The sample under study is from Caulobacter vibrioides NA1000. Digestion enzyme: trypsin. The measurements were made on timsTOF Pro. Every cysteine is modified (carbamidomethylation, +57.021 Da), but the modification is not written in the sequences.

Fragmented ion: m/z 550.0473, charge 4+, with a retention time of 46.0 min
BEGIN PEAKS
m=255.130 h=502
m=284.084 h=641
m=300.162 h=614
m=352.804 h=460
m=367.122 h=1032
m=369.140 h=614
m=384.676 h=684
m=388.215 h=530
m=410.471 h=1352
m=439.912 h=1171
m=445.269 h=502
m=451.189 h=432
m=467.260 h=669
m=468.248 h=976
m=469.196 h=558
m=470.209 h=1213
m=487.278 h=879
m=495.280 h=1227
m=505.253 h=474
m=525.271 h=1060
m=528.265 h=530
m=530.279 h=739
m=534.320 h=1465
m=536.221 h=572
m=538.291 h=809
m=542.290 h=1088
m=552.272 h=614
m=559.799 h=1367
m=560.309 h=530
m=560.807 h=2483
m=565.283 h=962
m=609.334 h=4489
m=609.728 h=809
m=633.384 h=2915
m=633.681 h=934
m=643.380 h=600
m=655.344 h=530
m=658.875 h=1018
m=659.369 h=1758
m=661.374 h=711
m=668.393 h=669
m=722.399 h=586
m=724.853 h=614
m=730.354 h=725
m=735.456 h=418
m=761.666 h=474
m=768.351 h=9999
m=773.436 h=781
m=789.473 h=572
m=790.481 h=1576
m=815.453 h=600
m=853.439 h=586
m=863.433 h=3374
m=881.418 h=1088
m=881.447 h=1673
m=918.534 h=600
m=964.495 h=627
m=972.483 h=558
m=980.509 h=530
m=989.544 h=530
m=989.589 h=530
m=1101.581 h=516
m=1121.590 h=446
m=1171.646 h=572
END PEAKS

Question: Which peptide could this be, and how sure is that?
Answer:
- TPTPAGQDLVVEAEGVVHHLK: near certain

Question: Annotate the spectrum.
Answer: 534.320 [y4] | 633.384 [y5] | 789.473 [y7] | 989.544 [y9] | 495.280 [y9²⁺] | 559.799 [y10²⁺] | 609.334 [y11²⁺] | 658.875 [y12²⁺] | 468.248 [b5] | 525.271 [b6] | 768.351 [b8] | 881.447 [b9] | 980.509 [b10] | 1101.581 [y10-NH3] | 863.433 [b9-H2O] | 853.439 [a9] | 487.278 [internal VHHL]

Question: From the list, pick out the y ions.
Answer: y4, y5, y7, y9, y10, y11 and y12.

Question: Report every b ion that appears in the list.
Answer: b5, b6, b8, b9 and b10.

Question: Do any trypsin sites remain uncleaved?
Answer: No, none.